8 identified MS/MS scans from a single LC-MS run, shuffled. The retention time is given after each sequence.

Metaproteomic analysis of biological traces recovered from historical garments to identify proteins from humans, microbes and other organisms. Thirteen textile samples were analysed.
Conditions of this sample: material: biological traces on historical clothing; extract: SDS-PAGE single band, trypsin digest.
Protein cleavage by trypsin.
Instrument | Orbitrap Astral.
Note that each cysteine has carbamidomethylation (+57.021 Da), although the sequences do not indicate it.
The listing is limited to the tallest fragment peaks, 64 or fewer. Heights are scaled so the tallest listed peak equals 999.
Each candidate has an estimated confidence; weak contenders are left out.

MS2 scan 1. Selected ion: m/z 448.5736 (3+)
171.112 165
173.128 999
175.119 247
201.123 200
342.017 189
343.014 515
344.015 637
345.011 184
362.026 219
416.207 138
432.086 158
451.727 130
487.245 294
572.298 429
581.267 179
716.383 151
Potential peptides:
1) SLGIAADFHEKR (prob. 99%)
What each peak is: {"internal-LG": 171.112, "a2+": 173.128, "y1+": 175.119, "b2+": 201.123, "y6++": 416.207, "y7++": 451.727, "y8++": 487.245, "y10++": 572.298, "y5+": 716.383}
RT (min): 18.6

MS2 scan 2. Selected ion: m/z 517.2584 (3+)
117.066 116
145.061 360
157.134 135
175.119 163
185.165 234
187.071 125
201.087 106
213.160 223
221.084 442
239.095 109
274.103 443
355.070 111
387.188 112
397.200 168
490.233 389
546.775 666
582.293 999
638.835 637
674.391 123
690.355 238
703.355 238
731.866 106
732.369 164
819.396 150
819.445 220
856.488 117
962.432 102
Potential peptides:
1) SGELAIADEFGRER (prob. 99%)
What each peak is: {"a2+": 117.066, "b2+": 145.061, "y1+": 175.119, "internal-GE": 187.071, "b3+": 274.103, "b4+": 387.188, "y6++": 397.200, "y8++": 490.233, "y9++": 546.775, "y10++": 582.293, "y11++": 638.835, "y12++": 703.355, "y13++": 731.866, "y13++ 13C": 732.369, "y8-NH3+": 962.432}
RT (min): 23.7

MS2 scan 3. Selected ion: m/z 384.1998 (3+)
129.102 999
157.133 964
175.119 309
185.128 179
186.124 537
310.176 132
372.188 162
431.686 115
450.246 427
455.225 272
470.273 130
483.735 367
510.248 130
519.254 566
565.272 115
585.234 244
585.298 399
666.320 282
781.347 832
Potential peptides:
1) LAGKDTDFQR (prob. 99%)
What each peak is: {"a2+": 157.133, "y1+": 175.119, "b2+": 185.128, "internal-GK": 186.124, "internal-AGKD": 372.188, "y3+": 450.246, "y7++": 455.225, "y8++": 483.735, "y9-H2O++": 510.248, "y9++": 519.254, "y4+": 565.272, "y5+": 666.320, "y6+": 781.347}
RT (min): 12.3

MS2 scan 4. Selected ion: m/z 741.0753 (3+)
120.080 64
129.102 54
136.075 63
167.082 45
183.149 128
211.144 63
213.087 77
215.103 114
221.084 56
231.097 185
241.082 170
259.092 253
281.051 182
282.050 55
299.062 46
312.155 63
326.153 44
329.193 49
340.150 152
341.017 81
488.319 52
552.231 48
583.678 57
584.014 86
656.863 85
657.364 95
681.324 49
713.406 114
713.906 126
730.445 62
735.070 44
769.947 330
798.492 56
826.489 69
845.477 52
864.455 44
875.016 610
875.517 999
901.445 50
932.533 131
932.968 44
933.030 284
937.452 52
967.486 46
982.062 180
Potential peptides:
1) EEVDPILLRPVDDLELTVR (prob. 99%)
What each peak is: {"internal-PI-CO": 183.149, "internal-PI": 211.144, "internal-DP": 213.087, "internal-VD": 215.103, "a2+": 231.097, "b2-H2O+": 241.082, "b2+": 259.092, "internal-VDP": 312.155, "b3-H2O+": 340.150, "y4+": 488.319, "b5-H2O+": 552.231, "y11++": 656.863, "y11++ 13C": 657.364, "y12++": 713.406, "y12++ 13C": 713.906, "y6+": 730.445, "precursor-H2O+++": 735.070, "y13++": 769.947, "y14++": 826.489, "y7+": 845.477, "y15++": 875.016, "y15++ 13C": 875.517, "y16++": 932.533, "y16++ 13C": 933.030, "y17++": 982.062}
RT (min): 31.6

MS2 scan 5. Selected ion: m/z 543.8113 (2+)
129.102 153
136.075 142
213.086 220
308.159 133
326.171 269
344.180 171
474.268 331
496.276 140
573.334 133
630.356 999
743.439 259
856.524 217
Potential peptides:
1) ETILGVAEVR (prob. 99%)
What each peak is: {"b2-H2O+": 213.086, "b3-H2O+": 326.171, "b3+": 344.180, "y4+": 474.268, "b5-H2O+": 496.276, "y5+": 573.334, "y6+": 630.356, "y7+": 743.439, "y8+": 856.524}
RT (min): 24.7

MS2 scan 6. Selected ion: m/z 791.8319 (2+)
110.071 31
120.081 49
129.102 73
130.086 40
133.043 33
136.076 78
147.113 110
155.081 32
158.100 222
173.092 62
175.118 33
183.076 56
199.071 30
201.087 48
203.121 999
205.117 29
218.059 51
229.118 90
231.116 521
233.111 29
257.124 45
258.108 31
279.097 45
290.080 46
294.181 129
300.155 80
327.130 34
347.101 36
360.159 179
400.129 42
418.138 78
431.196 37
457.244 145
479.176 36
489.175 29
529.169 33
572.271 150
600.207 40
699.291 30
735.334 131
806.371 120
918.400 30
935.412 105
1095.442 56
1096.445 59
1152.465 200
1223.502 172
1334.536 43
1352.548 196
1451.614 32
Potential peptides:
1) MVEAGCEAYDYFK (prob. 99%)
What each peak is: {"imm F": 120.081, "y1-H2O+": 129.102, "y1-NH3+": 130.086, "imm C(cam)": 133.043, "imm Y": 136.076, "y1+": 147.113, "internal-EA-CO": 173.092, "internal-EA-H2O": 183.076, "internal-EA": 201.087, "a2+": 203.121, "internal-GC": 218.059, "internal-VE": 229.118, "b2+": 231.116, "internal-EAG": 258.108, "internal-YD": 279.097, "internal-CE": 290.080, "y2+": 294.181, "internal-VEA": 300.155, "internal-GCE": 347.101, "b3+": 360.159, "internal-EAGC": 418.138, "b4+": 431.196, "y3+": 457.244, "internal-EAYD": 479.176, "y4+": 572.271, "y5+": 735.334, "y6+": 806.371, "y7+": 935.412, "y8+": 1095.442, "y8+ 13C": 1096.445, "y9+": 1152.465, "y10+": 1223.502, "y11-H2O+": 1334.536, "y11+": 1352.548, "y12+": 1451.614}
RT (min): 24.6

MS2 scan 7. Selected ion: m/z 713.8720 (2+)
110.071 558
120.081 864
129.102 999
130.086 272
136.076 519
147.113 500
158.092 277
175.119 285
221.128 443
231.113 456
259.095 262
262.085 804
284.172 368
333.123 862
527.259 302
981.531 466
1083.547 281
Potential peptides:
1) M[Oxidation]NAIDLLIQDHK (prob. 99%)
What each peak is: {"imm H": 110.071, "y1-H2O+": 129.102, "y1-NH3+": 130.086, "y1+": 147.113, "b2+": 262.085, "y2+": 284.172, "b3+": 333.123, "y4+": 527.259, "y8+": 981.531}
RT (min): 25.8

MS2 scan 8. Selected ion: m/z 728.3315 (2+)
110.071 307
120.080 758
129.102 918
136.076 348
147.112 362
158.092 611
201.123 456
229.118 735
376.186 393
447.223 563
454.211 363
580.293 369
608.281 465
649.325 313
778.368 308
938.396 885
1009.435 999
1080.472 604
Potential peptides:
1) DLFAACETTNTGR (prob. 99%)
What each peak is: {"imm F": 120.080, "y1-NH3+": 158.092, "a2+": 201.123, "b2+": 229.118, "b3+": 376.186, "b4+": 447.223, "y6+": 649.325, "y7+": 778.368, "y8+": 938.396, "b9+": 1009.435, "y10+": 1080.472}
RT (min): 21.1